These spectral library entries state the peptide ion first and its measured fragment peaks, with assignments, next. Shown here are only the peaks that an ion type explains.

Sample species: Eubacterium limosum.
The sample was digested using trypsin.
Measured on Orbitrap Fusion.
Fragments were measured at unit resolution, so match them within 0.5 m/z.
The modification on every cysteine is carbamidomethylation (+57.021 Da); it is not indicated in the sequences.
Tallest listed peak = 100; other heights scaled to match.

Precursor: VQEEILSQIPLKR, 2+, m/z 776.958
513.28 100 y4
514.33 21 y4 isotope
626.36 33 y5
663.53 41 y11++
694.30 58 b6-H2O
727.70 48 y12++
754.48 37 y6
841.44 91 y7
842.42 38 y7 isotope
954.61 63 y8
955.66 25 y8 isotope
1040.64 40 b9
Probability correct: 99%

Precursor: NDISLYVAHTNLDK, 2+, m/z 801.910
412.44 17 b4-H2O
590.30 64 y5
630.87 18 y11++
671.43 23 b12++
687.57 41 y12++
706.51 19 b6
727.49 49 y6
780.57 32 y7-H2O
793.13 100 parent-H2O++
880.54 15 y8-NH3
897.66 82 y8
1013.57 15 b9
1060.63 79 y9
1061.70 27 y9 isotope
1260.66 40 y11
Probability correct: 99%

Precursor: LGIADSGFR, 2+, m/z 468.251
171.13 5 b2
284.15 20 b3
355.20 17 b4
379.30 13 y3
380.23 4 y3 isotope
383.38 49 y7++
412.00 9 y8++
442.34 4 a5
449.23 15 y4-NH3
450.17 5 y4-NH3 isotope
459.44 49 parent-H2O++
539.35 6 b6-H2O
581.35 53 y5
582.29 17 y5 isotope
652.32 100 y6
653.41 38 y6 isotope
765.42 20 y7
766.35 8 y7 isotope
822.52 14 y8
823.54 5 y8 isotope
Probability correct: 99%

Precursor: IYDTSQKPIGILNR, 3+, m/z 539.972
249.05 17 a2
277.05 17 b2
391.98 14 b3 or y7++
402.25 7 y3
455.95 4 y8++
524.23 13 b9++
563.36 9 y10++
572.36 11 y5
613.75 14 y11++
671.25 95 y12++
685.59 100 y6
686.44 24 y6 isotope
753.14 27 y13++
Probability correct: 99%

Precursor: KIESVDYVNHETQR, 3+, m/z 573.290
404.21 8 y3
523.88 56 y8++
533.23 10 y4
540.30 11 b5-NH3
557.52 7 b5
567.68 70 parent-H2O+++
581.39 5 y9++
593.30 4 b10++
630.88 4 y10++
655.38 5 b6-NH3
657.89 5 b11++
670.32 6 y5
672.41 14 b6
673.41 6 b6 isotope
674.52 27 y11++
739.03 75 y12++
784.39 11 y6
785.51 4 y6 isotope
786.53 15 y13-H2O++
795.54 100 y13++
835.40 6 b7
934.43 3 b8
Probability correct: 99%

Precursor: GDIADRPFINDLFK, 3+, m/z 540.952
258.10 5 a3
286.17 10 b3
339.13 11 b4-H2O
357.15 7 b4
358.16 2 b4 isotope
436.98 3 b8++
483.77 100 y12+++
493.23 4 b9++
497.41 13 y8++
535.23 24 parent-H2O+++
575.44 6 y9++
633.00 96 y10++
636.28 4 y5
668.27 97 y11++
725.06 45 y12++
749.22 3 y6
Probability correct: 99%